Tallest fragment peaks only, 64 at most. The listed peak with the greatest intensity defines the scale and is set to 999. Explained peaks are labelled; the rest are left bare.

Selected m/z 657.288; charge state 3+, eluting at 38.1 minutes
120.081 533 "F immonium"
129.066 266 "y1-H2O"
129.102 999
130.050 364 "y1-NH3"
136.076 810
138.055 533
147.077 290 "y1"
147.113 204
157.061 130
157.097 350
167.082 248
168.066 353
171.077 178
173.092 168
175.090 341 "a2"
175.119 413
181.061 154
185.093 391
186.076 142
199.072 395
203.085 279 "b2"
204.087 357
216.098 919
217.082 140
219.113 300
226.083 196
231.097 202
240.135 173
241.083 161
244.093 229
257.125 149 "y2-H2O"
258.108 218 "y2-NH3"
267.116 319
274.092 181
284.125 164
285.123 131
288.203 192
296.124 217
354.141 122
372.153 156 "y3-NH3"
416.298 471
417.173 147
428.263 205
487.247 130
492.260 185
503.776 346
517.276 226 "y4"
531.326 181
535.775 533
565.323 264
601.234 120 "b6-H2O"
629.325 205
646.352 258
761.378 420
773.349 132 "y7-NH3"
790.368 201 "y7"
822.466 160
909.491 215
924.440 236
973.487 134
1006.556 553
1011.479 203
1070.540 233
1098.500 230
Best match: MATEEGFTPSEGSEKNQQ (60%)
Measured neutral mass: 1968.842 Da

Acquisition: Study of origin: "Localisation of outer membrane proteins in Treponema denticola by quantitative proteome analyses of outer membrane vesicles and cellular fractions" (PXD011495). Source species: Treponema denticola ATCC 35405. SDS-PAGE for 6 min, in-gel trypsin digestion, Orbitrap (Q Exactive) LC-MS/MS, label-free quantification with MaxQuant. Conditions of this sample: strain: ATCC 35405. Digestion was done with trypsin. Acquired on Q Exactive with HCD.